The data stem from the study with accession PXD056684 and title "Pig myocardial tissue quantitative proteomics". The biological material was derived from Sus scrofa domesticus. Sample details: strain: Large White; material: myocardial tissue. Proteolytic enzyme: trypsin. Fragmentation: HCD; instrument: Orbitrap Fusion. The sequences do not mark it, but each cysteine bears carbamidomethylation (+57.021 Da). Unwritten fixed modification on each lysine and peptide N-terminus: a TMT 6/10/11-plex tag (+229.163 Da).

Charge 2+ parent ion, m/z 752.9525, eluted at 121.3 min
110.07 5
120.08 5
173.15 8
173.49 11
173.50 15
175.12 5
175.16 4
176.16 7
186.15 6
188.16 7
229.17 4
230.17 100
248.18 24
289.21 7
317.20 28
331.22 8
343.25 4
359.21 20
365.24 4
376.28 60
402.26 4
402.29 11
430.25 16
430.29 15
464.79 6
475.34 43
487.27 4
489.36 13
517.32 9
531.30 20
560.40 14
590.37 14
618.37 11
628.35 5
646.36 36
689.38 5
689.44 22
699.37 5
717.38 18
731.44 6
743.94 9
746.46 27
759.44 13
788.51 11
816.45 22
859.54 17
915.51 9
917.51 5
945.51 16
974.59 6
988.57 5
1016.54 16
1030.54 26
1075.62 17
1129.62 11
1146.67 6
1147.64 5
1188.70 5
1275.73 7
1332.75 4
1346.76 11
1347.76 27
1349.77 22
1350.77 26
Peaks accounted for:
  230.17 cleaved tag
  376.28 y1
  646.36 b4
  317.20 b1
  746.46 y5
  689.44 y4
  1075.62 y8
  859.54 y6
  1016.54 b8
  945.51 b7
  430.29 b2
  560.40 y3
  759.44 b5
  489.36 y2
  402.29 a2
  618.37 a4
  1129.62 b9
  517.32 b3
  743.94 parent-18^2
  289.21 a1
  731.44 a5
  917.51 a7
  628.35 b4-18
  1188.70 y9
Candidate: SISEIGEALK
Confidence: secure
PTMs: only the fixed ones | Elemental formula: C61[13C]8H119N13[15N]2O21 | Precursor error: -0.6 ppm | Bonds covered: 9 of 9 | Observed mass: 1503.890 Da
Probably co-isolated: EATWVVDVK (2+), giving b2 430.25, y2 475.34, b3 531.30, y3 590.37, b4 717.38, y5 788.51, b5 816.45, b6 915.51, y6 974.59, b7 1030.54, y8 1146.67